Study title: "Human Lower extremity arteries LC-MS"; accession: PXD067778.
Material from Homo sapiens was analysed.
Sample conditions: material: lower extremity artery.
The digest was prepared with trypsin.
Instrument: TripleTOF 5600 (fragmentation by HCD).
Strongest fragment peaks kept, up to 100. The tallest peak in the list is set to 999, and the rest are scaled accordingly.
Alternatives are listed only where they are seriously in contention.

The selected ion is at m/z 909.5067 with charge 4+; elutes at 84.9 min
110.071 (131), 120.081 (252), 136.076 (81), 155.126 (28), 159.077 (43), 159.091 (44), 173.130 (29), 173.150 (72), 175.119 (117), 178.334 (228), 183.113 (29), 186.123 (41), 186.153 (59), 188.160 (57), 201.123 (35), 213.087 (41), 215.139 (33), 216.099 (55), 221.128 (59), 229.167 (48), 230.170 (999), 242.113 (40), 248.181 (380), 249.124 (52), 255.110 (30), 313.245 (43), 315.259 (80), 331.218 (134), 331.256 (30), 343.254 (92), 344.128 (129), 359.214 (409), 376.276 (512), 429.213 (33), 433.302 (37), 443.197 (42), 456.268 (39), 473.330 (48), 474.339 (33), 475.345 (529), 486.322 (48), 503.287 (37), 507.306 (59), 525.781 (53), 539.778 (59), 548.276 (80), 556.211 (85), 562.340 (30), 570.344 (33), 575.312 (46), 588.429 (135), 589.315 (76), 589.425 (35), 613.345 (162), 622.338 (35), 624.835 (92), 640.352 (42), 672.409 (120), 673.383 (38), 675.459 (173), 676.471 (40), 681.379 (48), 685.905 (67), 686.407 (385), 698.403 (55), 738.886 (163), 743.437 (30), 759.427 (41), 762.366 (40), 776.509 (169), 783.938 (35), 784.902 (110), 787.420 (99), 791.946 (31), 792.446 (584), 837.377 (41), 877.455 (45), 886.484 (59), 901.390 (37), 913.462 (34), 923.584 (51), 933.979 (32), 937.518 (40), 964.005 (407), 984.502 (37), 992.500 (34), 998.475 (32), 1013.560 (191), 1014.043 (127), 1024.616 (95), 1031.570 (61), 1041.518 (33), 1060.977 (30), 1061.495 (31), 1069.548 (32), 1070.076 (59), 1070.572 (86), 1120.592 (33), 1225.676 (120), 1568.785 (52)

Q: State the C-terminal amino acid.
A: K, that is, lysine.

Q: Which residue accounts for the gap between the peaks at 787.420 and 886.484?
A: Gap of 99.064 observed, consistent with residue mass 99.068 for valine (V).

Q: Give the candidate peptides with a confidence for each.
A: (+229.16)-EPPSFVQK(+229.16)PDPMDVLTGTNVTFTSIVK(+229.16)
P(correct): 99%

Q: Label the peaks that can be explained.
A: 120.081 is immonium F | 159.077 is internal TG | 173.130 is internal VT-CO | 183.113 is internal VT-H2O | 201.123 is internal VT | 213.087 is internal PD | 215.139 is internal LT | 216.099 is internal TN | 221.128 is internal TF-CO | 230.170 is tag ion | 249.124 is internal TF | 331.218 is a1 | 344.128 is internal DPM | 359.214 is b1 | 376.276 is y1 | 429.213 is internal PPSF | 443.197 is internal PMDV | 456.268 is b2 | 475.345 is y2 | 486.322 is internal QK(+229.16) | 556.211 is internal PDPMD | 570.344 is internal K(+229.16)PD | 588.429 is y3 | 622.338 is b4-H2O | 640.352 is b4 | 675.459 is y4 | 686.407 is b8^2 | 698.403 is y11^2 | 759.427 is a5 | 776.509 is y5 | 783.938 is b10-NH3^2 | 787.420 is b5 | 792.446 is b10^2 | 886.484 is b6 | 923.584 is y6 | 964.005 is b13^2 | 1024.616 is y7 | 1070.076 is b15^2 | 1070.572 is b15^2 13C | 1120.592 is b16^2

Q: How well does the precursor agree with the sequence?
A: Error in ppm: +1.1 (calculated m/z 909.5057).